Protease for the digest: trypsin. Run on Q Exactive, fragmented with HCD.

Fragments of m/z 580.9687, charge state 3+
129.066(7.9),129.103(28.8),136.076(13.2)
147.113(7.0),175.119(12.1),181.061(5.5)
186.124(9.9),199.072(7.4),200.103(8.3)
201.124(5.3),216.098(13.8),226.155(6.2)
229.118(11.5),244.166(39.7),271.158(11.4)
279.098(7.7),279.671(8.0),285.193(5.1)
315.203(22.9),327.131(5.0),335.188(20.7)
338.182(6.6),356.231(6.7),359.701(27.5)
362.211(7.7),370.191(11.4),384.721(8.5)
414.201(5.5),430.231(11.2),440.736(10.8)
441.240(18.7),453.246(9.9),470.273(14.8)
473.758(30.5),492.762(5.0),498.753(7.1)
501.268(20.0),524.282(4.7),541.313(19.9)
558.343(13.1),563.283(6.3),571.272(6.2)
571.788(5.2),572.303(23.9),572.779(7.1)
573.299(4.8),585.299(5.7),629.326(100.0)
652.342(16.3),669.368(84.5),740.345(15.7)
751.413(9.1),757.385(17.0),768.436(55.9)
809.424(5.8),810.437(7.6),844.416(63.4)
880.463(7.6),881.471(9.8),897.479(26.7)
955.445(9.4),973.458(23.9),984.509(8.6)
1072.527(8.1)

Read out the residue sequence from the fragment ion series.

Precursor at m/z 580.9687 and 3+, hence neutral mass 1739.884 Da.

y series from the C-terminal end, starting value H2O + H+ (19.018):
y1 147.113: +128.095 = K
y2 244.166: +97.053 = P
y3 315.203: +71.037 = A
y4 430.231: +115.028 = D
y5 501.268: +71.037 = A
y6 572.303: +71.035 = A
y7 629.326: +57.023 = G
y8 757.385: +128.059 = Q
y9 844.416: +87.031 = S
y10 973.458: +129.042 = E
y11 1072.527: +99.069 = V
Going from the last y ion to the whole peptide (MH+): 668.36 = an unread stretch

b-ion series, N-terminus onward, starting at 1.007 (a proton):
b2 186.124: +185.117 = possibly G + K
b3 285.193: +99.069 = V
b4 356.231: +71.038 = A
b5 470.273: +114.042 = N
b6 541.313: +71.040 = A
b7 669.368: +128.055 = Q
b8 768.436: +99.068 = V
b9 897.479: +129.043 = E
b10 984.509: +87.030 = S

Result: [185.117 Da]VANAQVESQGAADAPK, incomplete where a mass is shown.

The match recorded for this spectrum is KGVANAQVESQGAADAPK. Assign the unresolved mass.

Gap 185.117 -> KG (185.116)
Peptide mass: 1739.880 Da (calculated).

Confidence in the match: almost certain, 99%
Annotation:
129.066,int. GA
129.103,y1-H2O
147.113,y1
186.124,b2
200.103,int. AQ
201.124,int. VE-CO
216.098,int. SQ
226.155,y2-H2O
229.118,int. VE
244.166,y2
271.158,b6^2+
285.193,b3
315.203,y3
335.188,b7^2+
356.231,b4
370.191,y8-H2O^2+
384.721,b8^2+
414.201,y9-NH3^2+
430.231,y4
453.246,b5-NH3
470.273,b5
492.762,b10^2+
501.268,y5
524.282,b6-NH3
541.313,b6
572.303,y6
585.299,b12^2+
629.326,y7
652.342,b7-NH3
669.368,b7
751.413,b8-NH3
757.385,y8
768.436,b8
844.416,y9
897.479,b9
955.445,y10-H2O
973.458,y10
984.509,b10
1072.527,y11